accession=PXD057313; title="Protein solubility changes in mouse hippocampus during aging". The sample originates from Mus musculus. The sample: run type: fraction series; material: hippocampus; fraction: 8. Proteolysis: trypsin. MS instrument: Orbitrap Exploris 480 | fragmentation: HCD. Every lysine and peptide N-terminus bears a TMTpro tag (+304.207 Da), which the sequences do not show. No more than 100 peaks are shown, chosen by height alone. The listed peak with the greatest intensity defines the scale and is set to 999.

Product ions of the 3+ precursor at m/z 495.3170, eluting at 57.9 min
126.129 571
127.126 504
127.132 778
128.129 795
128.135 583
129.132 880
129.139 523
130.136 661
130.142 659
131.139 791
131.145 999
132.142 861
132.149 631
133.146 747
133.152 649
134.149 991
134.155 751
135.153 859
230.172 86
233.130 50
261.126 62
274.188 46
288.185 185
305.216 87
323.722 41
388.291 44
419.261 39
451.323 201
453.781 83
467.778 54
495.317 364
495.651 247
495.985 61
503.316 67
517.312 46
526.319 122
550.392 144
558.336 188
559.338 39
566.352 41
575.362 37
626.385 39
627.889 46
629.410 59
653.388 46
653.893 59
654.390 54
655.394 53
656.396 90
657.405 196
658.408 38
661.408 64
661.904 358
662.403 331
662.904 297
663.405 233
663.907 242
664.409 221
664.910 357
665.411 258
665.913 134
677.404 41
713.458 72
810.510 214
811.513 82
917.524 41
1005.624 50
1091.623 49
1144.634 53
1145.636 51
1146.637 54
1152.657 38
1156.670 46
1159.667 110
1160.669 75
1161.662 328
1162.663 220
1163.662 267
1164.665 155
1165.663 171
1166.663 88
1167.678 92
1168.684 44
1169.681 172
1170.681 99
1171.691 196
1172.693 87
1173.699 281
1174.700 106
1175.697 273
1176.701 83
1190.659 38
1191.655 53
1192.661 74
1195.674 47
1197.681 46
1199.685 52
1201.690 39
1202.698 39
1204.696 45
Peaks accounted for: y1 at 451.323; y2 at 550.392; y3 at 713.458; y4 at 810.510; b1 at 419.261; b2 at 575.362; b2(2+) at 288.185; b5(2+) at 467.778; b6(2+) at 517.312; b2-17 at 558.336; b3-17 at 657.405; b5-17 at 917.524; p(3+) at 495.317; whole tag at 305.216; reporter at 126.129; reporter at 127.126; reporter at 127.132; reporter at 128.129; reporter at 128.135; reporter at 129.132; reporter at 129.139; reporter at 130.136; reporter at 130.142; reporter at 131.139; reporter at 131.145; reporter at 132.142; reporter at 132.149; reporter at 133.146; reporter at 133.152; reporter at 134.149; reporter at 134.155; reporter at 135.153; p(3+) isotope at 495.651; p(3+) 2nd isotope at 495.985; b2-17 isotope at 559.338; b3-17 isotope at 658.408; y4 isotope at 811.513
Best candidate: NRVPYVK
Conf.: 99%
Chemical formula: C56[13C]14H116N14[15N]4O16
Precursor mass error: +8.3 ppm
Share of listed intensity explained: 68%
Precursor neutral mass: 1482.929 Da
Order taken from the database: none